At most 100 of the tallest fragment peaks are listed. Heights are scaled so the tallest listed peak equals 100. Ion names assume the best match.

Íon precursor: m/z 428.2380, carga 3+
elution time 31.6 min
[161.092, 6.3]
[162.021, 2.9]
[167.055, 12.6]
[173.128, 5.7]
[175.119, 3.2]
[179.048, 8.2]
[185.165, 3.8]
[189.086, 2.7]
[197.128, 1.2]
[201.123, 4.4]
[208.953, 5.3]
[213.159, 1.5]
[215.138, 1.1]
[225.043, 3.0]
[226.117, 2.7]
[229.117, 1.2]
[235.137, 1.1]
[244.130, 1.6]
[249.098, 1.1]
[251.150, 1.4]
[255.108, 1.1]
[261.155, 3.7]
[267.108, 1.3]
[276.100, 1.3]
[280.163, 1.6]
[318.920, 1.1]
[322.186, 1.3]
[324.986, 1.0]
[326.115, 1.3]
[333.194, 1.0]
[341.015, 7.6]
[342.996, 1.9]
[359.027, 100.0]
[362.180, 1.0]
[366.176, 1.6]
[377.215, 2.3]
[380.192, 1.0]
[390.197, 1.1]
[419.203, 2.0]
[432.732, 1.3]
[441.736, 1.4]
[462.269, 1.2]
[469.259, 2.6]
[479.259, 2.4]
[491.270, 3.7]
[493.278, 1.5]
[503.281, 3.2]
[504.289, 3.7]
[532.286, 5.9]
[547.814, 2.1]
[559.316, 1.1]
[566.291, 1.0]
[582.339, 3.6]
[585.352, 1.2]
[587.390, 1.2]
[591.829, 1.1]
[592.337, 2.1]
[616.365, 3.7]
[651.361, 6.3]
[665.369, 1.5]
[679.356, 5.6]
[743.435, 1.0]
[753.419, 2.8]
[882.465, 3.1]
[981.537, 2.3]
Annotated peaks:
ion	m/z
a2	161.092
b2	189.086
y2-NH3	244.130
y2	261.155
y6++	377.215
y3	390.197
y7-H2O++	432.732
y7++	441.736
y8++	491.270
y4	503.281
y9++	547.814
y5	616.365
y6	753.419
y7	882.465
y8	981.537
Proposed sequence: TSLVEHLLENK (0.99)
PTMs: none | Calculated monoisotopic mass: 1281.6929 Da | Precursor error: -0.5 ppm | Intensity explained: 15% | Backbone bonds with an ion: 8 of 10 | Stretches of unproven order: T1-S2, N10-K11

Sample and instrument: The sample derives from Nicotiana benthamiana. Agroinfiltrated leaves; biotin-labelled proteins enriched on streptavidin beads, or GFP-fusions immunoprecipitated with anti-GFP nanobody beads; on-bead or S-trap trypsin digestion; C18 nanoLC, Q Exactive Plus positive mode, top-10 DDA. Conditions of this sample: material: leaf; treatment: biotin labelling; time: 2 h; extract: streptavidin enrichment of biotinylated proteins. Digestion enzyme: trypsin. How were the ions fragmented? By HCD.